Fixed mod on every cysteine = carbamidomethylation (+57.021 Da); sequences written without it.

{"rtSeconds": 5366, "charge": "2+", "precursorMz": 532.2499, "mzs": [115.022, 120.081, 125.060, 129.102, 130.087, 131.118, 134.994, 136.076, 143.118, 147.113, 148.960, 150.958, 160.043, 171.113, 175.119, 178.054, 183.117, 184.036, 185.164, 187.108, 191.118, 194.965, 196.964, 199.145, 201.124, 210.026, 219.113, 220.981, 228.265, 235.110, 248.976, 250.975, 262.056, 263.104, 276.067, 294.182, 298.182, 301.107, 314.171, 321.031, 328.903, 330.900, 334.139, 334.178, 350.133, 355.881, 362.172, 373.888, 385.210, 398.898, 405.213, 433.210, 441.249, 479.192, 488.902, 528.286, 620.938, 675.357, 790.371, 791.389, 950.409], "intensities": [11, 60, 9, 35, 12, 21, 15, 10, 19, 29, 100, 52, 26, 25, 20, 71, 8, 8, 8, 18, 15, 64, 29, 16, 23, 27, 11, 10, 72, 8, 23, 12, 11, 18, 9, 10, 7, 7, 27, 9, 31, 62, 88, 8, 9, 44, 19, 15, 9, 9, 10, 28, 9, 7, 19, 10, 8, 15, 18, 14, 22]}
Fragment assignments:
147.11 y(1)+
294.18 y(2)+
441.25 y(3)+
528.29 y(4)+
675.36 y(5)+
790.37 y(6)+
950.41 y(7)+
129.10 y(1)-H2O+
130.09 y(1)-NH3+
120.08 immonium F
Ranking:
1. ICDFSFFK: probable, 90%
Modifications: only the fixed ones; Elemental formula: C51H70N10O13S; Theoretical neutral mass: 1062.4845 Da; Precursor error: +0.7 ppm; Explained intensity: 15%; Stretches of unproven order: none

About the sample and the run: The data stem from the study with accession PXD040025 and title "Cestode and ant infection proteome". The specimen is from Temnothorax nylanderi. The peptides come from proteins digested with trypsin. Measured on Q Exactive HF (HCD).